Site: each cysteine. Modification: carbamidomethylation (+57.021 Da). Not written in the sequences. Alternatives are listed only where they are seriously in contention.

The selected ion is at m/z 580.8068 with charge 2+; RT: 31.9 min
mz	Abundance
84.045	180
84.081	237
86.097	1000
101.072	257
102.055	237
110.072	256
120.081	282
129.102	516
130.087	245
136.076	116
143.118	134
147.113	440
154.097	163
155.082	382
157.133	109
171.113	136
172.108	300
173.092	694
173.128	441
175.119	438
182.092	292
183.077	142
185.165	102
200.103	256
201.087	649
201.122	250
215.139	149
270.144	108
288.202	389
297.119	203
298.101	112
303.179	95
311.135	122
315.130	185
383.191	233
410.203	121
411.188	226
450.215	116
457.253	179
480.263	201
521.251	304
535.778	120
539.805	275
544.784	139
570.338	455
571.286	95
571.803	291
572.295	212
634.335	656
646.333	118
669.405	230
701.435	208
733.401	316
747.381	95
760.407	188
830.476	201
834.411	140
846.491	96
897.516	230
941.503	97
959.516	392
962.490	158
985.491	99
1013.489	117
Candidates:
#1 QADLVLAM[+15.9949]QR: 0.99
Modified residues: oxidation on M8 | Calculated monoisotopic mass: 1159.6019 Da | Precursor error: -2.5 ppm | Share of listed intensity explained: 43%
Identified fragments: 175.119: y1, 303.179: y2, 450.215: y3, 521.251: y4, 634.335: y5, 733.401: y6, 846.491: y7, 200.103: b2, 315.130: b3, 457.253: y4-64, 570.338: y5-64, 669.405: y6-64, 897.516: y8-64, 182.092: b2-18, 183.077: b2-17, 297.119: b3-18, 298.101: b3-17, 410.203: b4-18, 411.188: b4-17, 101.072: a1, 172.108: a2, 571.803: precursor-18^2+, 572.295: precursor-17^2+, 84.045: immonium Q-17, 86.097: immonium L/I

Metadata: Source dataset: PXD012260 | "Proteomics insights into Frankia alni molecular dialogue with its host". Source organism: Frankia alni ACN14a. Recorded for this sample: strain: ACN14a. Peptides were generated by digestion with trypsin. MS/MS acquired on Q Exactive.